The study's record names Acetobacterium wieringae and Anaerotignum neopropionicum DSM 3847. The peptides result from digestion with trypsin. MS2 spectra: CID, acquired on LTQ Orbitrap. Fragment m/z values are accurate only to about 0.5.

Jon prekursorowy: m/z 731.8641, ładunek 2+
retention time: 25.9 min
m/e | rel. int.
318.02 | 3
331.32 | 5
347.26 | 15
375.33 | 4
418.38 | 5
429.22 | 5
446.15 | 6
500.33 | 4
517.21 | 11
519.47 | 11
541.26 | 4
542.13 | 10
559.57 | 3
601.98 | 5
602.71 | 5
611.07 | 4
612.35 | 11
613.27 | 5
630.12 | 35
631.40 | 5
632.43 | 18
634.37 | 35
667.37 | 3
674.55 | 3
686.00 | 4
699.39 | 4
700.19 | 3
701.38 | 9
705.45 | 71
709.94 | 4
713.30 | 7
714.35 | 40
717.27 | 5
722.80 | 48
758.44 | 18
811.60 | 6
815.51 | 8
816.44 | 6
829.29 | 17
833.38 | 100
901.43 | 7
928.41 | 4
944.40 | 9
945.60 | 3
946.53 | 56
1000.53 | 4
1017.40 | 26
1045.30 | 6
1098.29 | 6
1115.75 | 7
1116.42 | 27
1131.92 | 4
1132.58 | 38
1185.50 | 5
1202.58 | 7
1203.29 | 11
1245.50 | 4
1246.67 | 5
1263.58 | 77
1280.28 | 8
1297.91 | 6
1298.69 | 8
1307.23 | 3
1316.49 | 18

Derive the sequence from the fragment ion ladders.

The precursor appears at m/z 731.8641 with charge 2+; its neutral mass is 1461.714 Da.

y ladder from the C-terminus, baseline water + proton = 19.018:
y? 347.26: +328.24 = residues left unassigned
y? 418.38: +71.12 = A
y? 519.47: +101.09 = T
y? 634.37: +114.90 = D
y? 705.45: +71.08 = A
y? 833.38: +127.93 = K/Q
y? 946.53: +113.15 = L/I
y? 1017.40: +70.87 = A
y? 1132.58: +115.18 = D
y? 1263.58: +131.00 = M
Step from the last y ion to MH+: 199.14 = a gap (could be A + K/Q, in either order)

For the b series, read from the N-terminus and start from a proton (1.007):
b? 331.32: +330.31 = residues left unassigned
b? 446.15: +114.83 = D
b? 517.21: +71.06 = A
b? 630.12: +112.91 = L/I
b? 758.44: +128.32 = K/Q
b? 829.29: +70.85 = A
b? 944.40: +115.11 = D
b? 1045.30: +100.90 = T
b? 1116.42: +71.12 = A
b? 1203.29: +86.87 = S
b? 1316.49: +113.20 = L/I
How far from the last b ion to MH+ minus water? 128.22 = K/Q

So far the sequence reads {199.14}MDAL(K/Q)ADTASL(K/Q), with masses in place of the unread parts. Any L could be I.

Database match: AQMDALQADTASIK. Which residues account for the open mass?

The gap of 199.14 is AQ, calculated 199.096.
The peptide's calculated mass is 1461.713 Da.

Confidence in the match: secure, 99%
Peak labels: 331.32 b3 | 347.26 y3 | 418.38 y4 | 429.22 b4-NH3 | 446.15 b4 | 517.21 b5 | 519.47 y5 | 612.35 b6-H2O | 630.12 b6 | 632.43 y12 2+ | 634.37 y6 | 705.45 y7 | 722.80 p-H2O 2+ | 758.44 b7 | 815.51 y8-H2O | 829.29 b8 | 833.38 y8 | 928.41 y9-H2O | 944.40 b9 | 945.60 b9 isotope | 946.53 y9 | 1000.53 y10-NH3 | 1017.40 y10 | 1045.30 b10 | 1116.42 b11 | 1132.58 y11 | 1185.50 b12-H2O | 1203.29 b12 | 1245.50 y12-H2O | 1246.67 y12-NH3 | 1263.58 y12 | 1298.69 b13-H2O | 1316.49 b13